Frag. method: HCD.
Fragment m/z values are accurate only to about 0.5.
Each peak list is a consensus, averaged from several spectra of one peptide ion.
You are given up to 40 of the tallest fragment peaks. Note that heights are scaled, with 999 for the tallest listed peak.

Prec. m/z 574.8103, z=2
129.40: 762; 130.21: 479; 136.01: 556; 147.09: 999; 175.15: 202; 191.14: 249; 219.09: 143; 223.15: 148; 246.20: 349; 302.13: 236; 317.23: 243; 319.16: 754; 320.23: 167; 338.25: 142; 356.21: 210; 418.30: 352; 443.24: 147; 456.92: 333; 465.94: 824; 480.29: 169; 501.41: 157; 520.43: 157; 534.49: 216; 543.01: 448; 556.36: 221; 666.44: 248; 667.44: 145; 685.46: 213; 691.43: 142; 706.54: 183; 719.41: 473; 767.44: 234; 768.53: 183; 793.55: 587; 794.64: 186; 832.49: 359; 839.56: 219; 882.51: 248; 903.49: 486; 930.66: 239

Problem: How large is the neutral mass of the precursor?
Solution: Neutral mass = 2 × (m/z − 1.00728) = 1147.606 Da.

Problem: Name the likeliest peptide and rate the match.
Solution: {"M(+15.99)AHSLYLAVK": "confident"}

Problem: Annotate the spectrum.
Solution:
136.01: imm. Y
147.09: y1
191.14: a2
219.09: b2
246.20: y2
317.23: y3
338.25: b3-H2O
356.21: b3
443.24: b4
465.94: y8^2+
501.41: y9^2+
556.36: b5
706.54: y6
719.41: b6
793.55: y7
794.64: y7 13C
832.49: b7
903.49: b8
930.66: y8

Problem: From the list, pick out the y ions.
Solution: y1, y2, y3, y6, y7, y8 and y9.

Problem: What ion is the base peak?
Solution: The peak at m/z 147.09 is the ion y1, which here means the last residue (K), charge 1+.

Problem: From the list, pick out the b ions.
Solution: b2, b3, b4, b5, b6, b7 and b8.